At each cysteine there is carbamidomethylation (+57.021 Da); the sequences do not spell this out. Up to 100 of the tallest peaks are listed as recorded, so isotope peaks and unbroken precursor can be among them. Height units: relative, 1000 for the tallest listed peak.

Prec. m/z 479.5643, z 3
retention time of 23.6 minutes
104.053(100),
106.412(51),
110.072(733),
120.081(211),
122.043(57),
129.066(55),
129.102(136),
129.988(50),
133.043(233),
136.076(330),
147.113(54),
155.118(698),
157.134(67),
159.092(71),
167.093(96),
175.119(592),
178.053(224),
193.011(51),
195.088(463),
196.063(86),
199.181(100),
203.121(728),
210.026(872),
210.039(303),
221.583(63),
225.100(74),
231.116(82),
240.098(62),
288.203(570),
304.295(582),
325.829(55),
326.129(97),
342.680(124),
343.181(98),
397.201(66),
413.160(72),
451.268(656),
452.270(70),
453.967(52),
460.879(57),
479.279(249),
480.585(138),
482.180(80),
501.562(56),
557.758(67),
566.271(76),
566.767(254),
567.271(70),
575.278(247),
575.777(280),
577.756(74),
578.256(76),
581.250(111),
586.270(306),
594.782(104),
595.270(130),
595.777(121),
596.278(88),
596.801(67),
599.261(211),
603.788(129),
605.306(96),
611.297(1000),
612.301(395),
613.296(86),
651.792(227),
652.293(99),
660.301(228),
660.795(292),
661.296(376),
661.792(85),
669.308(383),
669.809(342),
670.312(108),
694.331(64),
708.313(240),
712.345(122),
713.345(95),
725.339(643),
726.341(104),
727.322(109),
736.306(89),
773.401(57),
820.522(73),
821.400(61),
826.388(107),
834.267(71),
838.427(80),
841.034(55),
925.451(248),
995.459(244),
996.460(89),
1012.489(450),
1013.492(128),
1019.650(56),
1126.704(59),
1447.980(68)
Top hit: VMGHSSLNCYIR [secure, 99%]
Modified residues: only the fixed ones | Calculated mass: 1435.6700 Da | Precursor mass error: +0.7 ppm | Matched intensity: 66% | Bond coverage: 11 of 11 | Taxon: Homo sapiens | Measured neutral mass: 1435.671 Da | Stretches of unproven order: none
Peak annotations: 611.30 (y4) | 110.07 (immonium H) | 203.12 (a2) | 451.27 (y3) | 725.34 (y5) | 175.12 (y1) | 288.20 (y2) | 195.09 (internal GH) | 1012.49 (y8) | 612.30 (y4 isotope) | 669.31 (y11 2+) | 661.30 (y11-NH3 2+ isotope) | 669.81 (y11 2+ isotope) | 136.08 (immonium Y) | 660.80 (y11-NH3 2+) | 575.78 (y9 2+ isotope) | 566.77 (y9-NH3 2+) | 925.45 (y7) | 575.28 (y9 2+) | 995.46 (y8-NH3) | 708.31 (y5-NH3) | 133.04 (immonium C(cam)) | 660.30 (y11-H2O 2+) | 599.26 (b6) | 595.27 (y10-NH3 2+) | 603.79 (y10 2+) | 1013.49 (y8 isotope) | 712.35 (b7) | 595.78 (y10-NH3 2+ isotope) | 581.25 (b6-H2O) | 670.31 (y11 2+ 2nd isotope) | 826.39 (b8) | 594.78 (y10-H2O 2+) | 726.34 (y5 isotope) | 104.05 (immonium M) | 326.13 (internal MGH) | 167.09 (internal GH-CO) | 713.35 (b7 isotope) | 996.46 (y8-NH3 isotope) | 596.28 (y10-NH3 2+ 2nd isotope) | 661.79 (y11-NH3 2+ 2nd isotope) | 231.12 (b2) | 838.43 (y6) | 566.27 (y9-H2O 2+) | 225.10 (internal HS) | 413.16 (internal MGHS) | 452.27 (y3 isotope) | 567.27 (y9-NH3 2+ isotope) | 694.33 (b7-H2O) | 821.40 (y6-NH3)

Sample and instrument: Sample organism: Homo sapiens. Conditions of this sample: strain: U2OS; material: cells; method: Q Exactive HF; fraction: F6. Enzymatic digestion was performed using trypsin. Fragmentation = HCD.